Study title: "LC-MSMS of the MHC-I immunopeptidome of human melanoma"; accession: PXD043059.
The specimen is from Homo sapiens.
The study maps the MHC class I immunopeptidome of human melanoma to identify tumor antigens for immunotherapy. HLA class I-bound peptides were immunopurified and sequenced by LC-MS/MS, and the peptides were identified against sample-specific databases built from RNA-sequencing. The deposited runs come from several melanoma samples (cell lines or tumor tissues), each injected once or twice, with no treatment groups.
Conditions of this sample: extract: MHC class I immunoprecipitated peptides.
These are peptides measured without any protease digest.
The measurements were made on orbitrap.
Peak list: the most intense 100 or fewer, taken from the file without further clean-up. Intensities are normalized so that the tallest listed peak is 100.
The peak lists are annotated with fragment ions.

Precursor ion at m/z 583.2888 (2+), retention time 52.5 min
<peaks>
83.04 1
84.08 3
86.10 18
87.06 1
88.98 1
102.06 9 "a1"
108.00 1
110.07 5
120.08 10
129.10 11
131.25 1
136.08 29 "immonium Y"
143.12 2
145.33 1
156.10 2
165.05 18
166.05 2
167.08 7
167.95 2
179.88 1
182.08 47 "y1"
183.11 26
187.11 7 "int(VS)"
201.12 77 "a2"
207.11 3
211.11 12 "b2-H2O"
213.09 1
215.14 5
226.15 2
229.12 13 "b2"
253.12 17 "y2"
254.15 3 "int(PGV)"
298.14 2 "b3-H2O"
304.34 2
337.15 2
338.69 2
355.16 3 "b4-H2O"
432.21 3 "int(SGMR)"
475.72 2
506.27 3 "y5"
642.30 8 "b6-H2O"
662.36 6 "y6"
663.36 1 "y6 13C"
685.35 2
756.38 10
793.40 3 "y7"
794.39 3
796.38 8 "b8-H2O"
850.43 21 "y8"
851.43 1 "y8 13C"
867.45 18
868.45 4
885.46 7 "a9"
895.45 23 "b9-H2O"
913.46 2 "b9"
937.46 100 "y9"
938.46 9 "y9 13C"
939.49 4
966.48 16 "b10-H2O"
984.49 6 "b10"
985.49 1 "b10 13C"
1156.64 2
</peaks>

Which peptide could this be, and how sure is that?
EVSGMRPGVAY, confident

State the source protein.
Cytosolic carboxypeptidase 1 (AGTPBP1, Q9UPW5), residues 752 to 762.

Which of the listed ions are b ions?
b2, b9 and b10.

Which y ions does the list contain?
y1, y2, y5, y6, y7, y8 and y9.

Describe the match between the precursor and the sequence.
The m/z should be 583.2871 in theory, so the error is +2.8 ppm.